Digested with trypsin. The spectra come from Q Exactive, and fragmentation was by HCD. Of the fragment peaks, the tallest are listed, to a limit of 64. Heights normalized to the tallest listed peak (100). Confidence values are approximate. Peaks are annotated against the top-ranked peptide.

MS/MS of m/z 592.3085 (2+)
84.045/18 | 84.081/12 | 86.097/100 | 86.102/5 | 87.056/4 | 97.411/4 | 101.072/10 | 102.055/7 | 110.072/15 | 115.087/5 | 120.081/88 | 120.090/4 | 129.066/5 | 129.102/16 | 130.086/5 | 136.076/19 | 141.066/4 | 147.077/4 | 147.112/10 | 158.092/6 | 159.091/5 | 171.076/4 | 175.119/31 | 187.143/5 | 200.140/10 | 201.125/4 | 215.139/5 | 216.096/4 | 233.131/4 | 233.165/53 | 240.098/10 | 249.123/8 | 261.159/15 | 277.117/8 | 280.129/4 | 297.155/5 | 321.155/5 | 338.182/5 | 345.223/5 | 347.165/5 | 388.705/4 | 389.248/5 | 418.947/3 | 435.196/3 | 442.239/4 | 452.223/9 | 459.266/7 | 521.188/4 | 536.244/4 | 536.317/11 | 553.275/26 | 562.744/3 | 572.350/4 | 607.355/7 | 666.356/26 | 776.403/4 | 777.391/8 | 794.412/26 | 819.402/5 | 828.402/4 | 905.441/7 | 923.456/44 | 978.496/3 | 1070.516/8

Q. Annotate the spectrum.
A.
* 175.119 = y1 +R
* 338.182 = y2 +Y
* 452.223 = y3 +N
* 553.275 = y4 +T
* 666.356 = y5 +L
* 794.412 = y6 +Q
* 923.456 = y7 +E
* 1070.516 = y8 +F
* 261.159 = b2 +LF
* 158.092 = y1-NH3
* 321.155 = y2-NH3
* 435.196 = y3-NH3
* 536.244 = y4-NH3
* 776.403 = y6-H2O
* 777.391 = y6-NH3
* 388.705 = y6-H2O++
* 905.441 = y7-H2O
* 233.165 = a2
* 187.143 = internal LT-CO
* 215.139 = internal LT
* 216.096 = internal TN
* 249.123 = internal FE-CO
* 277.117 = internal FE
* 84.045 = imm(E-H2O)
* 86.097 = imm(L/I)
* 87.056 = imm(N)
* 101.072 = imm(Q)
* 102.055 = imm(E)
* 120.081 = imm(F)
* 136.076 = imm(Y)

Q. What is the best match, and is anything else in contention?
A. LFEQLTNYR (firm, 99%)

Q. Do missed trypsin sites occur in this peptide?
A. Zero.

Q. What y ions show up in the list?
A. y1, y2, y3, y4, y5, y6, y7 and y8.

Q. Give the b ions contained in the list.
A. b2.

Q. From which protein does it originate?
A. Two pore calcium channel protein 1 (TPC1, Q94KI8), residues 350 to 358 (shared; other genes: 3).